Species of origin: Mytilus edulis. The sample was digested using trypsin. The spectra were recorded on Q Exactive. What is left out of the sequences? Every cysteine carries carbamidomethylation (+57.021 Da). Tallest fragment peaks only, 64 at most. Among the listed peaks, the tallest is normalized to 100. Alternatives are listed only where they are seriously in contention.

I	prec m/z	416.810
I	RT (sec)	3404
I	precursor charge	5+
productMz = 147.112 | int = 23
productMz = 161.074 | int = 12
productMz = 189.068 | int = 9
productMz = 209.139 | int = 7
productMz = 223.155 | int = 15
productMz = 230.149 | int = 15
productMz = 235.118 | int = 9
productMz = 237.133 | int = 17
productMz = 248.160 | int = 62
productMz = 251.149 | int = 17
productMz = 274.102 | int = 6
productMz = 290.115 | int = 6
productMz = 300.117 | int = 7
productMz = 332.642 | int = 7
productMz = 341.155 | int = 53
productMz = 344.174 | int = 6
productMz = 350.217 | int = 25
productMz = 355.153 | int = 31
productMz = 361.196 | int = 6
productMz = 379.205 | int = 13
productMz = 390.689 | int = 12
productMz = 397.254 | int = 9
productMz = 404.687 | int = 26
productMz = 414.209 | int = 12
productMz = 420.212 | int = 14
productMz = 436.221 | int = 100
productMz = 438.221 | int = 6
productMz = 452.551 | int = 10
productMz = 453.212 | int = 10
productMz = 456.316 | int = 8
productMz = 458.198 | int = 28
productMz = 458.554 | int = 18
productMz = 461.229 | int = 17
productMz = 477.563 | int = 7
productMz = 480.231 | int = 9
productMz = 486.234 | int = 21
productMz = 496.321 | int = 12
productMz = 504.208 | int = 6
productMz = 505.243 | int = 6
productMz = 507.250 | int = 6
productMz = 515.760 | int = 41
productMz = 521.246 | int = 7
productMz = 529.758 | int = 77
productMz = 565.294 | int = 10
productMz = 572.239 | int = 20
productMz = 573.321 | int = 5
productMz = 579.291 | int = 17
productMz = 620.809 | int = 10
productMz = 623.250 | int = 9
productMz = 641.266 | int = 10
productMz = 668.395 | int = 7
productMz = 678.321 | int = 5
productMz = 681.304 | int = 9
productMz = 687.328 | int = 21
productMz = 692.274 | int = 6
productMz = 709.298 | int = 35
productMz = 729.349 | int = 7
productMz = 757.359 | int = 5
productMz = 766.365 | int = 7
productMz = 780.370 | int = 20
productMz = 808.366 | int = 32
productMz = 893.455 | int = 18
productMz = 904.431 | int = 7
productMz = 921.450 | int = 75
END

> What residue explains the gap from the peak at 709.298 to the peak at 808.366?
With a residue mass of 99.068, valine (V) matches the gap of 99.068.

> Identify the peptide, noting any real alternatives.
ADRDNHVLHVTDTGIGMTK
ID confidence: very high

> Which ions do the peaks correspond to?
147.112,y1
161.074,int GM-CO
189.068,int GM
209.139,int HV-CO
223.155,int LH-CO
230.149,y2-H2O
237.133,int HV
248.160,y2
251.149,int LH
274.102,int DTG
290.115,int GMT
350.217,int HVL
355.153,b6++
404.687,b7++
420.212,b11+++
436.221,y4
458.198,b4
458.554,b12+++
461.229,b8++
521.246,b9-NH3++
529.758,b9++
572.239,b5
579.291,b10++
620.809,b11-H2O++
678.321,b12-H2O++
681.304,a6
687.328,b12++
692.274,b6-NH3
709.298,b6
757.359,b14-H2O++
766.365,b14++
780.370,a7
808.366,b7
893.455,a8
904.431,b8-NH3
921.450,b8

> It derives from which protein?
HSP90B (MEDL_30204, A0A8S3S5L7), residues 140 to 158.